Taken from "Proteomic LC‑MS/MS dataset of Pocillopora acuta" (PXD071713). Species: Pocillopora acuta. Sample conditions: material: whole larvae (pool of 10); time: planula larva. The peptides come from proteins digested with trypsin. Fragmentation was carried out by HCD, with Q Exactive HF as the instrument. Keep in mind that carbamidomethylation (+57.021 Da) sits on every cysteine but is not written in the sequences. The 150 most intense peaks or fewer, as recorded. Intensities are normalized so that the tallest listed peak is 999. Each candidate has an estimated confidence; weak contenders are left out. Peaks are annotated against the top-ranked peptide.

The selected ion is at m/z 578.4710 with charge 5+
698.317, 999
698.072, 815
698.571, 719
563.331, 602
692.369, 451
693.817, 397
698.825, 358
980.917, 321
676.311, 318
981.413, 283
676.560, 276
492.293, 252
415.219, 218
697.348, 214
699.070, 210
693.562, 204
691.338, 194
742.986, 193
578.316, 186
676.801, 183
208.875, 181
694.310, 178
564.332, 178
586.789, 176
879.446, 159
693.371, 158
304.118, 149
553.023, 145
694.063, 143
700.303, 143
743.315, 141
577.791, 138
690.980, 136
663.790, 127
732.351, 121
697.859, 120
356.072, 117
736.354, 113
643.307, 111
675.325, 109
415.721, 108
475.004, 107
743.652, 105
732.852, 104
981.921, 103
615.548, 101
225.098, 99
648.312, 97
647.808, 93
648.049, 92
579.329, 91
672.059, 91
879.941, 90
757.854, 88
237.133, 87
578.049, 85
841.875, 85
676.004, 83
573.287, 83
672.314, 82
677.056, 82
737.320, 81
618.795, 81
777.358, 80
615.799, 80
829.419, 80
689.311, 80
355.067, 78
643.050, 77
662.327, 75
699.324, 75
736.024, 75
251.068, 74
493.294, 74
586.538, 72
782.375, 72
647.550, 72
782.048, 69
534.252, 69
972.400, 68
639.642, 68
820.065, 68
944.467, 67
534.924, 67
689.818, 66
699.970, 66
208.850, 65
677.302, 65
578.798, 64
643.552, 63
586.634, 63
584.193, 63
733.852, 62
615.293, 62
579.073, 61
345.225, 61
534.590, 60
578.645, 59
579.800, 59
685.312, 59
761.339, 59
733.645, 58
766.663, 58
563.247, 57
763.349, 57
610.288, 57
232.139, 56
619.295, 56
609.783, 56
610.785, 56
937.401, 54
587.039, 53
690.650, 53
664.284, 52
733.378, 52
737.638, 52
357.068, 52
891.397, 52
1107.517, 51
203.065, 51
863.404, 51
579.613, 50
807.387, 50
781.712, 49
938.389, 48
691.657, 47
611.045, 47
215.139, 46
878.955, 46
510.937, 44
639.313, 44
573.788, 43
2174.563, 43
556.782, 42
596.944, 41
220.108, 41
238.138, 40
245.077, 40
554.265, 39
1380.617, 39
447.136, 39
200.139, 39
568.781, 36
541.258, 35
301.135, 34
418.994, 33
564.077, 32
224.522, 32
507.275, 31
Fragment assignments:
| m/z | ion |
|---|---|
| 232.139 | y2 |
| 345.225 | y3 |
| 492.293 | y4 |
| 563.331 | y5 |
| 692.369 | y6 |
| 829.419 | y7 |
| 415.219 | y7++ |
| 944.467 | y8 |
| 1107.517 | y9 |
| 554.265 | y9++ |
| 618.795 | y10++ |
| 675.325 | y11++ |
| 732.351 | y12++ |
| 534.252 | y13+++ |
| 736.024 | y18+++ |
| 781.712 | y19+++ |
| 820.065 | y20+++ |
| 891.397 | b15++ |
| 609.783 | y10-H2O++ |
| 761.339 | b13-H2O++ |
| 447.136 | internal SDED |
| 415.721 | y7++ 13C |
| 493.294 | y4 13C |
| 534.590 | y13+++ 13C |
| 534.924 | y13+++ 13C2 |
| 564.332 | y5 13C |
| 610.288 | y10-H2O++ 13C |
| 610.785 | y10-H2O++ 13C2 |
| 619.295 | y10++ 13C |
| 693.371 | y6 13C |
| 732.852 | y12++ 13C |
| 736.354 | y18+++ 13C |
| 782.048 | y19+++ 13C |
What it could be:
1. VSDEDHYKKGEHNLEYDHEAFLGR, secure, 99%
Modified residues: none
Calculated monoisotopic mass: 2887.3161 Da
Matched intensity: 22%